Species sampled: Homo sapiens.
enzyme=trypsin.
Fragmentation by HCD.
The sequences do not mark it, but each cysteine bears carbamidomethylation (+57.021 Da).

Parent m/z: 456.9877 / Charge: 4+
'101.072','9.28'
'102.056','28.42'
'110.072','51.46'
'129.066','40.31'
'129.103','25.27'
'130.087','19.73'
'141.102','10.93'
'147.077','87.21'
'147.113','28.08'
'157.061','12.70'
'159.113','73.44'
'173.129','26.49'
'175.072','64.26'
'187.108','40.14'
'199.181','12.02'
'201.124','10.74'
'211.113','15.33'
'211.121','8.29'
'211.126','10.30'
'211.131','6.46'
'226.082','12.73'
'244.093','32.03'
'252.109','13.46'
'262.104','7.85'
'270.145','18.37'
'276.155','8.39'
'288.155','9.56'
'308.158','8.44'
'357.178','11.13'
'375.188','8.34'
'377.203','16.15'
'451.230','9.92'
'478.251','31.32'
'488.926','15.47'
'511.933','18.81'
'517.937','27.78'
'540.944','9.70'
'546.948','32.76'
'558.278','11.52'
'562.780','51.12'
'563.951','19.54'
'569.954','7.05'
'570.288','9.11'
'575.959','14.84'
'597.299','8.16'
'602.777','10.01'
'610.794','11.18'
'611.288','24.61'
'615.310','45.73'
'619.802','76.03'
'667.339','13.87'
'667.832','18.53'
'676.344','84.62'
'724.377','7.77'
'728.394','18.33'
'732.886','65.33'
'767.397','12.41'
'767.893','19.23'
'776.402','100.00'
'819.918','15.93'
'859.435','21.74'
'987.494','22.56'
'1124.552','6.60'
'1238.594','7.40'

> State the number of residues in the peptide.
16 residues long.

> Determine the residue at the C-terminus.
Lysine (K)

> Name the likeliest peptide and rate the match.
VSSSLINHQMIHTTEK
ID confidence: near certain
Other candidates: none

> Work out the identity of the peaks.
101.072 imm Q; 102.056 imm E; 110.072 imm H; 129.103 y1-H2O; 130.087 y1-NH3; 147.077 internal SS-CO; 147.113 y1; 157.061 internal SS-H2O; 159.113 a2; 173.129 internal SL-CO; 175.072 internal SS; 187.108 b2; 201.124 internal SL; 244.093 internal SSS-H2O; 252.109 internal NH; 262.104 internal SSS; 270.145 internal SSL-H2O; 276.155 y2; 288.155 internal SSL; 308.158 y5++; 375.188 internal SSSL; 377.203 y3; 451.230 y11+++; 478.251 y4; 488.926 y12+++; 517.937 y13+++; 546.948 y14+++; 562.780 y9++; 575.959 y15+++; 597.299 y5-H2O; 610.794 y10-H2O++; 611.288 y10-NH3++; 615.310 y5; 619.802 y10++; 667.339 y11-H2O++; 667.832 y11-NH3++; 676.344 y11++; 724.377 y12-NH3++; 728.394 y6; 732.886 y12++; 767.397 y13-H2O++; 767.893 y13-NH3++; 776.402 y13++; 819.918 y14++; 859.435 y7; 987.494 y8; 1124.552 y9; 1238.594 y10

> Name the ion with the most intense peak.
m/z: 776.402 | Ion: y13++ | Description: the last 13 residues (SLINHQMIHTTEK), charge 2+

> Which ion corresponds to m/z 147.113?
m/z 147.113, ion y1, the last residue (K), charge 1+.

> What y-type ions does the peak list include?
y1, y2, y3, y4, y5, y6, y7, y8, y9, y10, y11, y12, y13, y14 and y15.

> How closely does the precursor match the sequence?
Referenced to the computed m/z of 456.9873, the error is +0.9 ppm.